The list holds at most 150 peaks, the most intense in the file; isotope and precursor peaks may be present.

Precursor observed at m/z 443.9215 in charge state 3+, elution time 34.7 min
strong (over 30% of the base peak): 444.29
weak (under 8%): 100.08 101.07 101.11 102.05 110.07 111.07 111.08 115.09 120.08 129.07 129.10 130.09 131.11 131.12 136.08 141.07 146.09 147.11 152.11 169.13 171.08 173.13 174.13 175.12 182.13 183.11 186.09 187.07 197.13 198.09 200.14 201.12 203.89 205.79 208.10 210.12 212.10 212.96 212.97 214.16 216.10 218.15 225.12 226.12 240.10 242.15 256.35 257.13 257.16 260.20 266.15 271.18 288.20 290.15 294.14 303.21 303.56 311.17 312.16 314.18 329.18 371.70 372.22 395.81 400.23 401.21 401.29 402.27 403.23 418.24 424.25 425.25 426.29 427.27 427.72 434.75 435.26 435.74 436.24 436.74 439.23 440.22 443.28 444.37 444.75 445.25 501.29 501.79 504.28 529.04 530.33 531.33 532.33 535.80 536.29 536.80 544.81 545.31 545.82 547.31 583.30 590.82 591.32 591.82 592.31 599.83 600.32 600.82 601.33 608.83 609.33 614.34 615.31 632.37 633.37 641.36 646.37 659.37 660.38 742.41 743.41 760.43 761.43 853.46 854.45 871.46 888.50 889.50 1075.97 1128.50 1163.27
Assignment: LQSLQQTLDRK
Conf.: near certain, 99%
Alternatives: none in contention
Mods: none; Theoretical neutral mass: 1328.7412 Da; Precursor mass error: +1.1 ppm; Matched intensity: 35%; From protein: Cubilin (CUBN, F1MKV7); Protein positions: 121-131; Protein's organism: Bos taurus; Stretches of unproven order: none
What each peak is:
- 147.11: y1
- 303.21: y2
- 152.11: y2++
- 418.24: y3
- 531.33: y4
- 632.37: y5
- 760.43: y6
- 888.50: y7
- 501.29: y8++
- 544.81: y9++
- 608.83: y10++
- 242.15: b2
- 329.18: b3
- 129.10: y1-H2O
- 130.09: y1-NH3
- 400.23: y3-H2O
- 401.21: y3-NH3
- 257.16: y4-H2O++
- 742.41: y6-H2O
- 743.41: y6-NH3
- 871.46: y7-NH3
- 435.74: y7-H2O++
- 436.24: y7-NH3++
- 535.80: y9-H2O++
- 536.29: y9-NH3++
- 599.83: y10-H2O++
- 600.32: y10-NH3++
- 225.12: b2-NH3
- 311.17: b3-H2O
- 312.16: b3-NH3
- 424.25: b4-H2O
- 425.25: b4-NH3
- 214.16: a2
- 173.13: internal SL-CO
- 183.11: internal SL-H2O
- 198.09: internal QS-H2O
- 201.12: internal SL
- 216.10: internal QS
- 257.13: internal QQ
- 101.07: Imm-Q
- 101.11: Imm-K
- 174.13: internal SL-CO isotope
- 226.12: b2-NH3 isotope
- 436.74: y7-NH3++ isotope
- 501.79: y8++ isotope
- 532.33: y4 isotope
- 536.80: y9-NH3++ isotope
- 545.31: y9++ isotope
- 600.82: y10-NH3++ isotope
- 601.33: y10-NH3++ 2nd isotope
- 609.33: y10++ isotope
- 761.43: y6 isotope
- 889.50: y7 isotope

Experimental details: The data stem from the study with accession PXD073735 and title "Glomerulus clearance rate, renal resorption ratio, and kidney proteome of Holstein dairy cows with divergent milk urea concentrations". Sample species: Bos taurus. Recorded for this sample: strain: German Holstein; material: kidney cortex and medulla; medium: total mixed ration, 15% crude protein. Peptides were produced with trypsin as the protease. Instrument: Q Exactive HF.